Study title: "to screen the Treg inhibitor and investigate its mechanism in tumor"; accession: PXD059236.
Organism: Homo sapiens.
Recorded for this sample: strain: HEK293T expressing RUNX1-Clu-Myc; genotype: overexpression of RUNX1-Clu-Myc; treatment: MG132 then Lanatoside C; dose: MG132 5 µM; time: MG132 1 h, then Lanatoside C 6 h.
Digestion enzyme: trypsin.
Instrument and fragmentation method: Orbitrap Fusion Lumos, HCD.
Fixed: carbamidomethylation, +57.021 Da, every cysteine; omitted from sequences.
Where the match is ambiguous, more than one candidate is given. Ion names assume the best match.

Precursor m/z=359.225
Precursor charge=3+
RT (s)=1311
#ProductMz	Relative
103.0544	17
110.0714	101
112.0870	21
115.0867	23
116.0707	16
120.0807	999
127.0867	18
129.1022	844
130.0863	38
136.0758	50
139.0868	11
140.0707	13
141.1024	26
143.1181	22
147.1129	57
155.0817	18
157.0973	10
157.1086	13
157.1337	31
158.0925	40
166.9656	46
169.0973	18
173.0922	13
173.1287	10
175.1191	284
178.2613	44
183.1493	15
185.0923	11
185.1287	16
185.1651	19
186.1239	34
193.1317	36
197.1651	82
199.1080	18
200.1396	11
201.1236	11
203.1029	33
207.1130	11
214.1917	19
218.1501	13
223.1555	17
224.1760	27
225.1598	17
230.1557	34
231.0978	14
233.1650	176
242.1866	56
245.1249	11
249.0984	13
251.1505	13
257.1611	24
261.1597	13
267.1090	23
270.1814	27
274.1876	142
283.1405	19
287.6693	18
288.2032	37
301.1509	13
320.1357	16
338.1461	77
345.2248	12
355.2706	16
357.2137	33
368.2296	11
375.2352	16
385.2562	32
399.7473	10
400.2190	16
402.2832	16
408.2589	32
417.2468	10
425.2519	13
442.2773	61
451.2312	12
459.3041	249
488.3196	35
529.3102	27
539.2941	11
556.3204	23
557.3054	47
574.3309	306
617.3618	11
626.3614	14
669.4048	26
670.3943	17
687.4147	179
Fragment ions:
mz,ion
112.0870,imm R-17
120.0807,imm F
157.1086,y1-18
158.0925,y1-17
175.1191,y1
186.1239,b3-18(2+)
193.1317,y3-17(2+)
214.1917,int IK-28
230.1557,y4(2+)
233.1650,a2
242.1866,int IK
257.1611,y2-17
261.1597,b2
274.1876,y2
287.6693,y5(2+)
301.1509,int DGK
355.2706,int IKI
357.2137,int KID
385.2562,y3-17
399.7473,y7-17(2+)
400.2190,int DGKV
402.2832,y3
408.2589,y7(2+)
442.2773,y4-17
459.3041,y4
556.3204,y5-18
557.3054,y5-17
574.3309,y5
617.3618,b5
669.4048,y6-18
670.3943,y6-17
687.4147,y6
Likeliest peptide: FIKIDGKVR (weak, 50%) / FLKIDGKVR (weak, 50%)
Precursor neutral mass: 1074.653 Da
Looks chimeric with: AEHIPSGPLR/3 at m/z 359.53, with y2 288.2032, b3 338.1461, b4 451.2312, y5 529.3102, y6 626.3614